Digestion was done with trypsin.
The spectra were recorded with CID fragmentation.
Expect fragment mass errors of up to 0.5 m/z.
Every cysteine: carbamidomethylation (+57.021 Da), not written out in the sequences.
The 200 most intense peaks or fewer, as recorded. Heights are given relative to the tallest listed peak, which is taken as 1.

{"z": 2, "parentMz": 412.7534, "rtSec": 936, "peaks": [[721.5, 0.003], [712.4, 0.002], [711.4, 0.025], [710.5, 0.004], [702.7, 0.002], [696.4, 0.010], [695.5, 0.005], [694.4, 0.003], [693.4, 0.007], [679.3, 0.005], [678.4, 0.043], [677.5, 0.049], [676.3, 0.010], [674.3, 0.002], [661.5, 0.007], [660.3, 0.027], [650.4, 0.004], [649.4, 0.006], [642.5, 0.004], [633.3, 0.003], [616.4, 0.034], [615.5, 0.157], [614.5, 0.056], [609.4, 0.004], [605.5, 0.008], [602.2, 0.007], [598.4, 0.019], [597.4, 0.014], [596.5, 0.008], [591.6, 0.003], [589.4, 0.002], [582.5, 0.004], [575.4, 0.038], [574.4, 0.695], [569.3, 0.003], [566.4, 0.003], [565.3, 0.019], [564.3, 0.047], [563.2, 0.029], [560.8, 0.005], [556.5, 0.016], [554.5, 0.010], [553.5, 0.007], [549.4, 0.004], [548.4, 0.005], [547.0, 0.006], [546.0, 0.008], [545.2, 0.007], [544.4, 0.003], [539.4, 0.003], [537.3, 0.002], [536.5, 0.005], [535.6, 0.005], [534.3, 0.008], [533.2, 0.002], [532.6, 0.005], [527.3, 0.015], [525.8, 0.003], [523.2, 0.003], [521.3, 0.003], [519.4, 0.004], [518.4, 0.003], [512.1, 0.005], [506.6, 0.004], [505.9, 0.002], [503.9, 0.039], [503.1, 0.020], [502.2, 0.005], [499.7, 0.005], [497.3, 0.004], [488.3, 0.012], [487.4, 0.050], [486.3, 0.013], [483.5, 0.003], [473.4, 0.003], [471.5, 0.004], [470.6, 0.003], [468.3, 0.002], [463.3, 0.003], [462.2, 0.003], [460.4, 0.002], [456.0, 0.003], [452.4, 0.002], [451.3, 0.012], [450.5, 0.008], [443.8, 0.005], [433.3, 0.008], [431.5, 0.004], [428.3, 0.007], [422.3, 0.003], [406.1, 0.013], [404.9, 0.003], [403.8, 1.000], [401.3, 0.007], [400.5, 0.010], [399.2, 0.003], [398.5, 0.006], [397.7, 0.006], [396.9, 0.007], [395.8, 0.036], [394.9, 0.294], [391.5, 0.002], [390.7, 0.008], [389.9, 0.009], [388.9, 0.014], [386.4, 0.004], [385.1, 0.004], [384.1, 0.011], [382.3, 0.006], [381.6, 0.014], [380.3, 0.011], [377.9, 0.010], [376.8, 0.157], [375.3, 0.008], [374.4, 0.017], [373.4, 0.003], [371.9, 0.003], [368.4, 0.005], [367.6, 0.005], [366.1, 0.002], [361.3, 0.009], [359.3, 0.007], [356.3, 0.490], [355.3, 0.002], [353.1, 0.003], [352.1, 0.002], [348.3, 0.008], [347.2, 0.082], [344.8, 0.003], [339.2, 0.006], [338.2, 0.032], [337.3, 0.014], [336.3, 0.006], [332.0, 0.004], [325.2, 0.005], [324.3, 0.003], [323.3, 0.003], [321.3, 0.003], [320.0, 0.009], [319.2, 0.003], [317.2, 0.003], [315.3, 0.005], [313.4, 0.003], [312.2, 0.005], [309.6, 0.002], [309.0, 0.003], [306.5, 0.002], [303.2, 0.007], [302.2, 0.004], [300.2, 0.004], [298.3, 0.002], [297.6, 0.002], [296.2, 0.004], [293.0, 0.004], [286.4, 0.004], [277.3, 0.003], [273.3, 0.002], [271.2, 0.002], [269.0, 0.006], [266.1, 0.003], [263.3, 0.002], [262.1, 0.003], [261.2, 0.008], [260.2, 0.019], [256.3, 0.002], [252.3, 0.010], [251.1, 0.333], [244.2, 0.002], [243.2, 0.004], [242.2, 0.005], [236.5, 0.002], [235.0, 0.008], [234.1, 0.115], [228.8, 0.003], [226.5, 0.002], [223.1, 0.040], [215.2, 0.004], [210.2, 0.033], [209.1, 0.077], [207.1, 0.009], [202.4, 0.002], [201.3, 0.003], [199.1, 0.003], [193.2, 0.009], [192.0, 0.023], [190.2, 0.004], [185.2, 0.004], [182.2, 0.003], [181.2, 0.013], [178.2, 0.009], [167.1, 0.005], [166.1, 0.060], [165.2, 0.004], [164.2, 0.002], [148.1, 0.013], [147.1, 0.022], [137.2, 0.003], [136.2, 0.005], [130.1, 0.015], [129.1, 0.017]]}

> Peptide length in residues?
Peptide length = 7 residues.

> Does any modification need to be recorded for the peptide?
No modifications to list.

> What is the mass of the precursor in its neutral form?
823.492 Da, obtained as 2 × (m/z − 1.00728).

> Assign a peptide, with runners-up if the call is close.
#1 IHSINIK - almost certain

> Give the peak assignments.
* 147.1 = y1
* 223.1 = a2
* 234.1 = b2-17
* 251.1 = b2
* 338.2 = b3
* 347.2 = y6-18^2
* 356.3 = y3-18 or y6^2
* 403.8 = parent-18^2
* 487.4 = y4
* 488.3 = y4 iso1
* 574.4 = y5
* 575.4 = y5 iso1
* 660.3 = b6-18
* 661.5 = b6-18 iso1
* 678.4 = b6
* 679.3 = b6 iso1
* 711.4 = y6
* 712.4 = y6 iso1

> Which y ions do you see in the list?
y1, y4, y5 and y6.